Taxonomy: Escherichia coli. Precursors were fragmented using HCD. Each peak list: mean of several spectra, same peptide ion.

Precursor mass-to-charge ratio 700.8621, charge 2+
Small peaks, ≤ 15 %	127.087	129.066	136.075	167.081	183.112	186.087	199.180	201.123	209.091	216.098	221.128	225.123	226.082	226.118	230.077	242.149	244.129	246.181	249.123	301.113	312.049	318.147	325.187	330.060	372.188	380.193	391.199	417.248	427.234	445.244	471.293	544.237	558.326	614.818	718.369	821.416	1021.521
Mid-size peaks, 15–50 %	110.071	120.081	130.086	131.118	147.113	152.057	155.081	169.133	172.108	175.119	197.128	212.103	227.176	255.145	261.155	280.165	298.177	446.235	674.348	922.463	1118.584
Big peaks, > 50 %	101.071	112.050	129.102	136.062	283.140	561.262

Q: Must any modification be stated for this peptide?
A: Yes. Reportable: deamidation on N9.

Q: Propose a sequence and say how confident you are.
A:
* PGQPVTFIN[+0.9840]GQNK [confident]

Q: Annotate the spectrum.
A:
b3: 283.140
Imm-Q: 101.071
y5: 561.262
y1-H2O: 129.102
y4: 446.235
a3: 255.145
b2: 155.081
y10: 1118.584
y2: 261.155
y1: 147.113
y8: 922.463
y6: 674.348
PVT internal: 298.177
Imm-F: 120.081
PVT-H2O internal: 280.165
y1-NH3: 130.086
PVTF internal: 445.244
a2: 127.087
y7: 821.416
N[+0.9840]GQ internal: 301.113
y5-NH3: 544.237
b4: 380.193
y2-NH3: 244.129
PVTFI internal: 558.326
y3-NH3: 372.188
y9: 1021.521
y11-H2O++: 614.818
QPV internal: 325.187

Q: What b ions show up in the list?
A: b2, b3 and b4.

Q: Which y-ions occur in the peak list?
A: y1, y2, y4, y5, y6, y7, y8, y9 and y10.